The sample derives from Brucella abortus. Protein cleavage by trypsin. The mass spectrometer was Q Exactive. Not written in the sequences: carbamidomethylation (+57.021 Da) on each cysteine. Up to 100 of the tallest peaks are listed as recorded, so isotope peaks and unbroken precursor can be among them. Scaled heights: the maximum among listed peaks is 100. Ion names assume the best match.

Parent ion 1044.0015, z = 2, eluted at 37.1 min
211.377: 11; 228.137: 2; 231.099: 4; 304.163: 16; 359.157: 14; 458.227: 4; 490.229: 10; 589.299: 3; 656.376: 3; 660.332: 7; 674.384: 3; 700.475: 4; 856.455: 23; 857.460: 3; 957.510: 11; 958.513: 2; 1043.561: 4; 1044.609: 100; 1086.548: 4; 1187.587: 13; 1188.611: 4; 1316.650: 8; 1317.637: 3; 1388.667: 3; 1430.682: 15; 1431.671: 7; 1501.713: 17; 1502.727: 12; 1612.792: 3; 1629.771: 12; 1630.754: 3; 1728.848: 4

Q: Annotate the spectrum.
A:
  856.455 y(8)
  1501.713 y(14)
  304.163 y(2)
  1430.682 y(13)
  359.157 b(3)
  1187.587 y(11)
  1629.771 y(15)
  1502.727 y(14) iso1
  957.510 y(9)
  490.229 y(4)
  1316.650 y(12)
  660.332 y(6)
  1086.548 y(10)
  458.227 b(4)
  231.099 b(2)
  1728.848 y(16)
  589.299 y(5)
  857.460 y(8) iso1
  958.513 y(9) iso1
  228.137 internal QV

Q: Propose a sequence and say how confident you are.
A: TEQVQANETETPVAVADER (near certain)

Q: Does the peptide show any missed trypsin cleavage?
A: Zero missed sites.

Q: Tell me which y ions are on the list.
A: y2, y4, y5, y6, y8, y9, y10, y11, y12, y13, y14, y15 and y16.

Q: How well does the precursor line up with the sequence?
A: +3.3 ppm, based on a calculated m/z of 1043.9980.

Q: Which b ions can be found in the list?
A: b2, b3 and b4.